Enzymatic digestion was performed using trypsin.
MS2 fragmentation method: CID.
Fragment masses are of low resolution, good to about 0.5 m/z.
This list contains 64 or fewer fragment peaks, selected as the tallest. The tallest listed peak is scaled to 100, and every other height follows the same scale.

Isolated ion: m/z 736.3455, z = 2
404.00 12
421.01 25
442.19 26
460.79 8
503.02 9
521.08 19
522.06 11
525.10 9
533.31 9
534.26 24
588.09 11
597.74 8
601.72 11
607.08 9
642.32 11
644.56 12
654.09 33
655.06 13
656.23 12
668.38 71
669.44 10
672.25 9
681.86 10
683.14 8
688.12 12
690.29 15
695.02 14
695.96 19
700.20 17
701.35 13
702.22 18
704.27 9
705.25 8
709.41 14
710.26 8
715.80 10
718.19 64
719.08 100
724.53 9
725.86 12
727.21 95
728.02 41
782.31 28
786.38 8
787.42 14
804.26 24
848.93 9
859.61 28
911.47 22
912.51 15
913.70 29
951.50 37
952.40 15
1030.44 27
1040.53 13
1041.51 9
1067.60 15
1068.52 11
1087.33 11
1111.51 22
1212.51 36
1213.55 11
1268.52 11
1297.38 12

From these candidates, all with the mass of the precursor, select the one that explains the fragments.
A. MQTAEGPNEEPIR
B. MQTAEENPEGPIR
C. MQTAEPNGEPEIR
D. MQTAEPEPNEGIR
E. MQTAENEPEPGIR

Choice B, MQTAEENPEGPIR.

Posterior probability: 99%
Peak assignments: 442.19 is y4 | 533.31 is a5 | 668.38 is y6 | 669.44 is y6 M+1 | 672.25 is b6-H2O | 690.29 is b6 | 727.21 is precursor-H2O 2+ | 782.31 is y7 | 786.38 is b7-H2O | 804.26 is b7 | 911.47 is y8 | 912.51 is y8 M+1 | 1030.44 is b9 | 1040.53 is y9 | 1041.51 is y9 M+1 | 1087.33 is b10 | 1111.51 is y10 | 1212.51 is y11 | 1213.55 is y11 M+1